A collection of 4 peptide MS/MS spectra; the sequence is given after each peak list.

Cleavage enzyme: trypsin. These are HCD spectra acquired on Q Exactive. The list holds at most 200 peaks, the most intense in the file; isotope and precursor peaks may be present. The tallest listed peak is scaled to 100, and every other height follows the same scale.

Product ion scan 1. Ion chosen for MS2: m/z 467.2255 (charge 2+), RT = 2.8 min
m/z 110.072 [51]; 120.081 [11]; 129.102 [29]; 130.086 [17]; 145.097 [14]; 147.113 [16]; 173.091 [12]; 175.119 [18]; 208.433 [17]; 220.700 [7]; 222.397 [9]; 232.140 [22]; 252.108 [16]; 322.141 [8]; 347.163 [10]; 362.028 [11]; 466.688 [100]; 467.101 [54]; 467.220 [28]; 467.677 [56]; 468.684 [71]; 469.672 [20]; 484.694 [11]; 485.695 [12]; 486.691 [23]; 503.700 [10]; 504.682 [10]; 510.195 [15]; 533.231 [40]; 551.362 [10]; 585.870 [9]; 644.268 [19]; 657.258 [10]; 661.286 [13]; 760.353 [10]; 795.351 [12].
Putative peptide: ATVQGEDGR picked at isotope +1
Posterior probability: 99%
Elemental formula: C36H61N13O16
Peak labels: 175.119: y1 | 232.140: y2 | 347.163: y3 | 533.231: y5 | 661.286: y6 | 760.353: y7 | 173.091: b2 | 644.268: y6-17 | 322.141: y6-18^2 | 145.097: a2

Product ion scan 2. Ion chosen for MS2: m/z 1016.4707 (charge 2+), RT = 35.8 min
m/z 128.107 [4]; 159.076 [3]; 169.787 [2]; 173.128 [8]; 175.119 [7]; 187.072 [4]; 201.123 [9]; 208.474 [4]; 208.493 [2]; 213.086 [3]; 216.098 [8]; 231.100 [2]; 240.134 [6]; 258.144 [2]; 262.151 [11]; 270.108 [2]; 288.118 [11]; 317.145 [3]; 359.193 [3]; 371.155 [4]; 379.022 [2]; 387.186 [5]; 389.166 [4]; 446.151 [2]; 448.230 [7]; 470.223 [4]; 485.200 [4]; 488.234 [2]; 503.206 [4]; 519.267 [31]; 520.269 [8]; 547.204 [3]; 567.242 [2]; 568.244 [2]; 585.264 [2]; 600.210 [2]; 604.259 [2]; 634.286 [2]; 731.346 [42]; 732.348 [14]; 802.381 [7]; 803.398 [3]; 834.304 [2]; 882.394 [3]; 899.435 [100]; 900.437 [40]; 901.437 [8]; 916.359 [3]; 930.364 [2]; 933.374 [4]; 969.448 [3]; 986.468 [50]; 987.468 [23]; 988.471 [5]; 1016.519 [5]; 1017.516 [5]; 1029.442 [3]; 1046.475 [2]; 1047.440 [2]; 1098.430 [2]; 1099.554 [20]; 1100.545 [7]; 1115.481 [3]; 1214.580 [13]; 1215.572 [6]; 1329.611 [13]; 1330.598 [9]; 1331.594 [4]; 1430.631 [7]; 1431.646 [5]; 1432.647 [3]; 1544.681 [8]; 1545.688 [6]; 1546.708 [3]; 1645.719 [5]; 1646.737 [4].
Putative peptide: VTGETNTDDLSPAPDAWSR
Posterior probability: 99%
Elemental formula: C85H130N24O34
Peak labels: 175.119: y1 | 262.151: y2 | 448.230: y3 | 519.267: y4 | 634.286: y5 | 731.346: y6 | 802.381: y7 | 899.435: y8 | 986.468: y9 | 1099.554: y10 | 1214.580: y11 | 1329.611: y12 | 1544.681: y14 | 201.123: b2 | 258.144: b3 | 387.186: b4 | 488.234: b5 | 933.374: b9 | 1046.475: b10 | 969.448: y9-17 | 240.134: b3-18 | 470.223: b5-18 | 916.359: b9-17 | 1029.442: b10-17 | 1115.481: b11-18 | 173.128: a2 | 359.193: a4 | 159.076: int. TG | 187.072: int. GE | 213.086: int. PD | 216.098: int. TN | 270.108: int. TGE-18 | 288.118: int. TGE | 317.145: int. TNT | 389.166: int. TGET | 446.151: int. NTDD | 520.269: y4+i | 732.348: y6+i | 900.437: y8+i | 901.437: y8+2i | 987.468: y9+i | 988.471: y9+2i | 1545.688: y14+i

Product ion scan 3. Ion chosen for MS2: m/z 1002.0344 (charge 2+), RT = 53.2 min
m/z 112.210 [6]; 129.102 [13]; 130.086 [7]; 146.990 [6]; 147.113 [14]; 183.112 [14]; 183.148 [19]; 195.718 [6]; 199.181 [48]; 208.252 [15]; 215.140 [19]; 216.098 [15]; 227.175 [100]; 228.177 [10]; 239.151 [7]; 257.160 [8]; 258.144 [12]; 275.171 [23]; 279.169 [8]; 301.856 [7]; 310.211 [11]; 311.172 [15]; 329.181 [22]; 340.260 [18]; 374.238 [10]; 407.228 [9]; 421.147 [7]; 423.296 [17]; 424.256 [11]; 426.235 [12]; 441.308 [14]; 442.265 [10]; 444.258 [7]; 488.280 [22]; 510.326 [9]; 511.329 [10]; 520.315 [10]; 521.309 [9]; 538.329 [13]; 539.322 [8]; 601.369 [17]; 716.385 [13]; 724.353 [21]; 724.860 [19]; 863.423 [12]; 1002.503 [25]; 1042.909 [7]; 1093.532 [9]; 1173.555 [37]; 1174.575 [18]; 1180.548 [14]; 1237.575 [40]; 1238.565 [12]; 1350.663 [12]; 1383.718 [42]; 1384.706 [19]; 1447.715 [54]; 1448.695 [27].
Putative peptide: LLLTNPLGSTEM(ox)DLNVQK picked at isotope +1
Posterior probability: 99%
Elemental formula: C86H148N22O30S
Peak labels: 147.113: y1 | 275.171: y2 | 374.238: y3 | 488.280: y4 | 601.369: y5 | 716.385: y6 | 863.423: y7 | 1093.532: y9 | 1180.548: y10 | 1237.575: y11 | 1350.663: y12 | 1447.715: y13 | 724.353: y13^2 | 227.175: b2 | 340.260: b3 | 441.308: b4 | 129.102: y1-18 | 130.086: y1-17 | 257.160: y2-18 | 258.144: y2-17 | 1383.718: y13-64 | 423.296: b4-18 | 538.329: b5-17 | 199.181: a2 | 215.140: int. LT | 216.098: int. TN | 311.172: int. LTN-18 | 329.181: int. LTN | 426.235: int. LTNP | 442.265: int. LLTN | 228.177: b2+i | 724.860: y13^2+i

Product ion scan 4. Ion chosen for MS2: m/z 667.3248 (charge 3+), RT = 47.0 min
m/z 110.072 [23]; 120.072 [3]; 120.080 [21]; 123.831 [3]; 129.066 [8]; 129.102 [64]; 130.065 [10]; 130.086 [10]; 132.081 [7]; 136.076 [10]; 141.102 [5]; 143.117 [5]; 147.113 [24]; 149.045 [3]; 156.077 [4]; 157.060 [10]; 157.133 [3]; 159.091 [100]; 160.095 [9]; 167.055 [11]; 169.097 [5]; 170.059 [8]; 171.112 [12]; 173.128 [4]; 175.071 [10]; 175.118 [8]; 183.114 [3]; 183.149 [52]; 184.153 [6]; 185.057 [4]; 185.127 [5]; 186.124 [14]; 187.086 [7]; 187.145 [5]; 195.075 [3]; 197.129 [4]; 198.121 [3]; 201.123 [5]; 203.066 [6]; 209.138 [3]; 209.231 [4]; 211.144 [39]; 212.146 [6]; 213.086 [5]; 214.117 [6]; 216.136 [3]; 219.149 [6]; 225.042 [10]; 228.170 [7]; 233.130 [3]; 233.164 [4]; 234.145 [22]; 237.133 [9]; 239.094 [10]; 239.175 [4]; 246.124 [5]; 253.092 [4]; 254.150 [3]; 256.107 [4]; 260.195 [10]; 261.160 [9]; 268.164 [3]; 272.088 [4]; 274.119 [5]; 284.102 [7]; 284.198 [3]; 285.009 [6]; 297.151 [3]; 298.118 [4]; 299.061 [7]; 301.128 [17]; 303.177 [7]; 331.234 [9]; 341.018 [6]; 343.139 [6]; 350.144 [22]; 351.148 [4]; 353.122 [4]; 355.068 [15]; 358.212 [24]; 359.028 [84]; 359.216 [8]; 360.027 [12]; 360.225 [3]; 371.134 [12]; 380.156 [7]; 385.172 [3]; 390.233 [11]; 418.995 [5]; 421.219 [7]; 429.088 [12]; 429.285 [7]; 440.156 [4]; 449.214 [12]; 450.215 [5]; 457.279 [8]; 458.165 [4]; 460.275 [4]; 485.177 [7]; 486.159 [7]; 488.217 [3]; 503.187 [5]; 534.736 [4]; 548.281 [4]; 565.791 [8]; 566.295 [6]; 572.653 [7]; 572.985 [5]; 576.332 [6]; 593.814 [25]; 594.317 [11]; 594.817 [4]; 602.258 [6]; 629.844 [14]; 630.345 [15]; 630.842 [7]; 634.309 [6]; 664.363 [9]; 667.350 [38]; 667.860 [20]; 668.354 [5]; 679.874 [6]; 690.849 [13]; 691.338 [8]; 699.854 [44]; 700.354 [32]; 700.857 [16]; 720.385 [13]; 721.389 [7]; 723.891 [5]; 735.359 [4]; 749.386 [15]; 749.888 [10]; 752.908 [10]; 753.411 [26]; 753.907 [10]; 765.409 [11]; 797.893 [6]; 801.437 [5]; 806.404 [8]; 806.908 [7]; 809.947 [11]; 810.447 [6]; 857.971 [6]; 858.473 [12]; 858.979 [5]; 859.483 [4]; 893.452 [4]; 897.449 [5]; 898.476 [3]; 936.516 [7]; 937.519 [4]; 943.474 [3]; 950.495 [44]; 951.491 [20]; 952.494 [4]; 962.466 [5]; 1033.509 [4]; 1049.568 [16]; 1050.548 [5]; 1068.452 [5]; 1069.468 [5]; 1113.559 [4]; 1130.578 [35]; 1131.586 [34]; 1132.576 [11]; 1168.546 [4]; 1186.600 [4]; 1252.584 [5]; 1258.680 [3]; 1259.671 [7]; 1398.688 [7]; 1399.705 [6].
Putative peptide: N(deam)SWNVPDHVGQTGFEALK
Posterior probability: 98%
Elemental formula: C89H130N24O29
Peak labels: 147.113: y1 | 260.195: y2 | 331.234: y3 | 460.275: y4 | 664.363: y6 | 765.409: y7 | 950.495: y9 | 1049.568: y10 | 1186.600: y11 | 593.814: y11^2 | 1398.688: y13 | 699.854: y13^2 | 749.386: y14^2 | 806.404: y15^2 | 203.066: b2 | 503.187: b4 | 602.258: b5 | 129.102: y1-18 | 130.086: y1-17 | 690.849: y13-18^2 | 691.338: y13-17^2 | 797.893: y15-17^2 | 185.057: b2-18 | 371.134: b3-18 | 485.177: b4-18 | 486.159: b4-17 | 175.071: a2 | 350.144: int. PDH | 449.214: int. VPDH | 110.072: imm. H | 120.080: imm. F | 159.091: imm. W | 160.095: imm. W+i | 351.148: int. PDH+i | 450.215: int. VPDH+i | 594.317: y11^2+i | 594.817: y11^2+2i | 700.354: y13^2+i | 700.857: y13^2+2i | 749.888: y14^2+i | 806.908: y15^2+i | 951.491: y9+i | 952.494: y9+2i